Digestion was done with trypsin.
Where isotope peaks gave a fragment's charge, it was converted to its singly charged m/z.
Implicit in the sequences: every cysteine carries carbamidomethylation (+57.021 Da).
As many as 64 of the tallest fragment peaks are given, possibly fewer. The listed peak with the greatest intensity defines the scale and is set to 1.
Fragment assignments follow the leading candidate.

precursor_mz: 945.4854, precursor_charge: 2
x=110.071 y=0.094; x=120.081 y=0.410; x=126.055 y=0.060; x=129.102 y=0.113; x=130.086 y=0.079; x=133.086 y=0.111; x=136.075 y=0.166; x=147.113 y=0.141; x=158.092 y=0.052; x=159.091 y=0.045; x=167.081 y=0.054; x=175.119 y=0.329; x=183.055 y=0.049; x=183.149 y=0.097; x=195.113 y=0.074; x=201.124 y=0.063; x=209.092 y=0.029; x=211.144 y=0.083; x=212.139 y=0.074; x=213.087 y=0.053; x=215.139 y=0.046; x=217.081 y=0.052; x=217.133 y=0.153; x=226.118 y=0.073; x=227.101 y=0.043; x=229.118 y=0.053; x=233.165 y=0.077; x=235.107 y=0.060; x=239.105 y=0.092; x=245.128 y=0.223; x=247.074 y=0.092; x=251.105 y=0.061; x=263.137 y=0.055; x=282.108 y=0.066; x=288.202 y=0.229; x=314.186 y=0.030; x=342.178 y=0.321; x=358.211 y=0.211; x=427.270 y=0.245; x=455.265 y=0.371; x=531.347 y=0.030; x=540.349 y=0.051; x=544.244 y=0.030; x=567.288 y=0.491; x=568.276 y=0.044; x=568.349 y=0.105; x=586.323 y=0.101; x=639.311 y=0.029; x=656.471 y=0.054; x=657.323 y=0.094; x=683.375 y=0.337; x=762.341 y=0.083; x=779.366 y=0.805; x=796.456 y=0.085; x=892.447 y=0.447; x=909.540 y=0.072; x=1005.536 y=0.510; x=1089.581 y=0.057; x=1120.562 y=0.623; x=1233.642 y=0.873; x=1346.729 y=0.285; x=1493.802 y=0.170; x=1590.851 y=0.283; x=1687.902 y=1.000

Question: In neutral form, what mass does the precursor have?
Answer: First m/z − 1.00728, then × 2: 1888.956 Da.

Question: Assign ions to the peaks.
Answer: 120.081: imm F; 136.075: imm Y; 158.092: y1-NH3; 175.119: y1; 183.149: internal LP-CO; 195.113: internal PP; 201.124: internal LD-CO; 211.144: internal LP; 213.087: internal PD; 217.081: internal DT; 217.133: internal PF-CO; 229.118: internal LD; 245.128: internal PF; 282.108: b3-H2O; 342.178: internal PPF; 358.211: internal PFI; 455.265: internal PPFI; 544.244: b5; 567.288: y4; 568.349: internal PPFIL; 586.323: internal PFILD; 639.311: b6-H2O; 657.323: b6; 683.375: internal PPFILD; 762.341: y6-NH3; 779.366: y6; 892.447: y7; 1005.536: y8; 1120.562: y9; 1233.642: y10; 1346.729: y11; 1493.802: y12; 1590.851: y13; 1687.902: y14

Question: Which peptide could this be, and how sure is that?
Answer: N[Deamidated]SPPFILDILPDTYQR
Certainty: very likely

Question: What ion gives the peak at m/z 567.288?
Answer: m/z 567.288 is assigned as y4, that is, the last 4 residues (TYQR), charge 1+.

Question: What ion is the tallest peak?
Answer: Peak m/z 1687.902 -> y14: the last 14 residues (PPFILDILPDTYQR), charge 1+.

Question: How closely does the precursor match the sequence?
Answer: Using the theoretical m/z of 945.4858, one obtains an error of -0.4 ppm.